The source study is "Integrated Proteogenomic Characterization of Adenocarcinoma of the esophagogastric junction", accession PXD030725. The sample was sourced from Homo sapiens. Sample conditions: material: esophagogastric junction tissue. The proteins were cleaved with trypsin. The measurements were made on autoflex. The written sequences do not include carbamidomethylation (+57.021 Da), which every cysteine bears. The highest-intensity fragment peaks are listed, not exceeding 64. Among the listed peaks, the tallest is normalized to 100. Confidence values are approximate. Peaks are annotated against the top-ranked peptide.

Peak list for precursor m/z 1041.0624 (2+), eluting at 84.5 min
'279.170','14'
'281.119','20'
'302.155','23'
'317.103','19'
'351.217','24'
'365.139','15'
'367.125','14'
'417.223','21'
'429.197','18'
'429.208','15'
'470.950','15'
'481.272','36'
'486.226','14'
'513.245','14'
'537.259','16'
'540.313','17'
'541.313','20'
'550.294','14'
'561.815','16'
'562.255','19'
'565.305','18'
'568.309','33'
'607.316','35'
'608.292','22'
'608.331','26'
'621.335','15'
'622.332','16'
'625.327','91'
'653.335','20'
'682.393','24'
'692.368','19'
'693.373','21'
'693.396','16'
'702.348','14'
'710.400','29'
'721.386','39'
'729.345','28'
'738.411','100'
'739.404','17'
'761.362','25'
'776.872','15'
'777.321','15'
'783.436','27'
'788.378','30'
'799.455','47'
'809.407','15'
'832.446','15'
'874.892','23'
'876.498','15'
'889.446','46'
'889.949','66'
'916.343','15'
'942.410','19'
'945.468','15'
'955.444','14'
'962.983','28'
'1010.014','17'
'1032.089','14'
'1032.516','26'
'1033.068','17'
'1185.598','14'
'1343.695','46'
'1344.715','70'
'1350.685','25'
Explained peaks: y7 at 761.362; y9 +AI at 945.468; y10 +S at 1032.516; y13 +PIT at 1343.695; b4 at 481.272; b5 +S at 568.309; b6 +G at 625.327; b7 +L at 738.411; y19-NH3 2+ at 962.983; b5-H2O at 550.294; b6-H2O at 607.316; b6-NH3 at 608.292; b7-NH3 at 721.386; a5 at 540.313; int LEDA at 429.197; int LNNS at 429.208
Best match: [+26.0157]-ILNNSGLPITSAIDLEDAAK (tentative, 40%); else other (tentative, 60%)
Observed mass: 2080.110 Da